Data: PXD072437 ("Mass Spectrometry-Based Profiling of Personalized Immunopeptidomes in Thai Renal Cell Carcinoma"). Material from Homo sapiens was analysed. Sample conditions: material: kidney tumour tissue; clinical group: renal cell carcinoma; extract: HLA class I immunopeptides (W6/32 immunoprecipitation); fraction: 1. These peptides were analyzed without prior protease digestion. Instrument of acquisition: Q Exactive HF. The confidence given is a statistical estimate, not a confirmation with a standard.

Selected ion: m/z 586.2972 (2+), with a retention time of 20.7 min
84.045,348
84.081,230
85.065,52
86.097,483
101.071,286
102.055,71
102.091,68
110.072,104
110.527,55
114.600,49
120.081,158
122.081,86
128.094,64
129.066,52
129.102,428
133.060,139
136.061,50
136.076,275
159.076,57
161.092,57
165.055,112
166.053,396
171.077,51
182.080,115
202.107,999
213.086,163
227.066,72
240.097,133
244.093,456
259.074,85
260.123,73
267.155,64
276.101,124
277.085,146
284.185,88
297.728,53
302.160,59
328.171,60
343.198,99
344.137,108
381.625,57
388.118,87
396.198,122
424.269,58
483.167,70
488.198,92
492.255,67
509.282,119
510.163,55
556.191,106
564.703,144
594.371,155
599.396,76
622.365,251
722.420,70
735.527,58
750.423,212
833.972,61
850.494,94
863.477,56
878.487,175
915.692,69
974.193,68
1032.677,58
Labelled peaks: 84.045 a1; 86.097 L/I immonium; 101.071 Q immonium; 102.055 y1-64; 166.053 y1; 240.097 b2; 276.101 y2-18; 277.085 y2-17; 396.198 b3; 492.255 b4-17; 509.282 b4; 594.371 a5; 622.365 b5; 750.423 b6; 878.487 b7
Candidates: {"(pyro)-QQRLLQQQM(ox)": "near certain"}
Chemical formula: C48H82N16O16S
Calculated mass: 1170.5815 Da
Source protein: Histone acetyltransferase p300 (EP300, Q09472)
Position in protein: 2261-2269
Taxon: Homo sapiens
Measured neutral mass: 1170.580 Da
Stretches of unproven order: Q1-Q2